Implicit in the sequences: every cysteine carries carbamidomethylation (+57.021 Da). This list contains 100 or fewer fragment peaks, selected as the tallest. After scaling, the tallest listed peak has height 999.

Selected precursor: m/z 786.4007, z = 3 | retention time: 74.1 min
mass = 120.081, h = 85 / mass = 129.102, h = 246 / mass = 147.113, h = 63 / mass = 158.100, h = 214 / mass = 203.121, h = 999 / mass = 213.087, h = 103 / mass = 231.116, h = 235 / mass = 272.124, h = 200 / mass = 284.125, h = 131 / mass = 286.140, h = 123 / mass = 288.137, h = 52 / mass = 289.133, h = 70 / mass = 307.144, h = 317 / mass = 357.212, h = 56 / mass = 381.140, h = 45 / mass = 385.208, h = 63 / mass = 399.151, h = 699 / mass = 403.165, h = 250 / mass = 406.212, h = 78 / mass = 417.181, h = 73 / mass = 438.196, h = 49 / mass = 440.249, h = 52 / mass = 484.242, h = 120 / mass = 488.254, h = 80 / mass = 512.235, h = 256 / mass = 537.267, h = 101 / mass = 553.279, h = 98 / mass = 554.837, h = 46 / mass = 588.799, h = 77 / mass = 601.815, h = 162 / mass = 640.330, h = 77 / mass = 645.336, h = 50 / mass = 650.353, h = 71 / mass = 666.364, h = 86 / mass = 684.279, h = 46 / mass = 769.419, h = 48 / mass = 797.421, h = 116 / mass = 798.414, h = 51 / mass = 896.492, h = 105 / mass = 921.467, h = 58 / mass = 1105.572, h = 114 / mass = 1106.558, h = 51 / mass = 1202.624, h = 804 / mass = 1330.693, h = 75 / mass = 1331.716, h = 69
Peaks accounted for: {"147.113": "y(1)", "307.144": "y(2)", "406.212": "y(3)", "553.279": "y(4)", "666.364": "y(5)", "1105.572": "y(9)", "1202.624": "y(10)", "601.815": "y(10)++", "231.116": "b(2)", "288.137": "b(3)", "403.165": "b(4)", "129.102": "y(1)-H2O", "289.133": "y(2)-H2O", "203.121": "a(2)", "213.087": "int PD", "272.124": "int VGD", "284.125": "int PDA", "286.140": "int GDL", "357.212": "int DIK", "385.208": "int VGDL", "399.151": "int PDAD", "438.196": "int PPEN", "512.235": "int PDADI", "537.267": "int PPENV", "640.330": "int PDADIK", "650.353": "int PPENVL", "120.081": "immonium F"}
Possible identities:
1. MVGDLPDADIKPPENVLFVCK 99%
Modifications: only the fixed ones | Elemental formula: C105H169N25O32S2 | Error: -0.2 ppm | Share of listed intensity explained: 80% | Cleavages seen: 10 of 20 | From protein: Peptidyl-prolyl cis-trans isomerase-like 4 (PPIL4, Q8WUA2) | Taxon: Homo sapiens

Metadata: Sample from Homo sapiens. Sample details: clinical group: histologically normal; time: adult; material: retina; extract: basic reversed-phase peptide fractionation; method: basic reversed-phase fractionation, LTQ Orbitrap Elite; fraction: 17. Fragmentation mode: HCD.